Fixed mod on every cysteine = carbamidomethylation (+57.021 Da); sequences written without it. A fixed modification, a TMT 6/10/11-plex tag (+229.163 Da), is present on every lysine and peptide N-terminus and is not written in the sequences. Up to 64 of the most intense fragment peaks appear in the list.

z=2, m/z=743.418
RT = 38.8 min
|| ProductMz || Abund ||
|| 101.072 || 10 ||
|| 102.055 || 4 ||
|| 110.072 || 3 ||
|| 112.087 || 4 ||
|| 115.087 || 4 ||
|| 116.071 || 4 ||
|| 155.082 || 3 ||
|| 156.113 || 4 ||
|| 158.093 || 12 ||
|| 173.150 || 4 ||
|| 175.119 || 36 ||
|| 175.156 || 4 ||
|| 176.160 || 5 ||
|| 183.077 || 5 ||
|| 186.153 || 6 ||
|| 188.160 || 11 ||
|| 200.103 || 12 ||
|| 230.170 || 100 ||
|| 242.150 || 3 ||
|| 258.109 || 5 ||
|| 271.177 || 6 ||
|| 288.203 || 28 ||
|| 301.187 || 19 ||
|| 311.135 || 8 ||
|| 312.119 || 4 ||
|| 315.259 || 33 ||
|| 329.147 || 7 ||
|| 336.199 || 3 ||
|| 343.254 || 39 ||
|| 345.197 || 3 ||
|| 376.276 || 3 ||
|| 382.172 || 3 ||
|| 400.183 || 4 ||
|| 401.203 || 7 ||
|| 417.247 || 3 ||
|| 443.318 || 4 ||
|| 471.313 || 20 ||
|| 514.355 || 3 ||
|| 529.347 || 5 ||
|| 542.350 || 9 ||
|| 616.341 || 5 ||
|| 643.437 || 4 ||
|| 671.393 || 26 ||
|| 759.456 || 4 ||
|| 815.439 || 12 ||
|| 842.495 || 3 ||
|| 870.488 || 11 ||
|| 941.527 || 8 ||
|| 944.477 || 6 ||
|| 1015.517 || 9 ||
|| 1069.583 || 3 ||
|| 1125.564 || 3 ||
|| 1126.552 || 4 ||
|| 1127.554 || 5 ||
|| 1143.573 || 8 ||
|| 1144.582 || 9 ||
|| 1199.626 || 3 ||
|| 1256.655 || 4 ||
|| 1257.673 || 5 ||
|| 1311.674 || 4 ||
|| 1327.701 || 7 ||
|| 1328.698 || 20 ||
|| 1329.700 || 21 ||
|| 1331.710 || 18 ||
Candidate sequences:
#1 LQAEAQAQELR | very high, 99%
Elemental formula: C60[13C]4H109N18[15N]O21 | Intensity explained: 70% | Bond coverage: 9 of 10 | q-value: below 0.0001 | Protein match: FYVE and coiled-coil domain-containing protein 1 (Fyco1, Q8VDC1) | Organism: Mus musculus | Residues whose order the peaks leave open: A5-Q6
Fragment assignments:
- 230.17: intact tag
- 343.25: b1
- 175.12: y1
- 315.26: a1
- 288.20: y2
- 671.39: b4
- 471.31: b2
- 158.09: y1-NH3
- 200.10: QA internal
- 815.44: y7
- 870.49: b6
- 101.07: imm(Q)
- 1144.58: y10 isotope
- 542.35: b3
- 1015.52: y9
- 941.53: b7
- 311.14: QAE-H2O internal
- 1143.57: y10
- 329.15: QAE internal
- 271.18: y2-NH3
- 944.48: y8
- 616.34: y5
- 258.11: QE internal
- 1127.55: y10-NH3 isotope
- 102.06: imm(E)
- 112.09: imm(R-NH3)
- 1126.55: y10-NH3
- 443.32: a2
- 400.18: QAEA internal
- 842.50: a6
- 1069.58: b8
- 1125.56: y10-H2O
- 417.25: y3
- 514.36: a3

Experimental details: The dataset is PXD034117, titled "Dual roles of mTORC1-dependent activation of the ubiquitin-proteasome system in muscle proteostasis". organism=Mus musculus. Experimental condition: material: skeletal muscle. The sample was digested using trypsin. Data were collected on Q Exactive HF.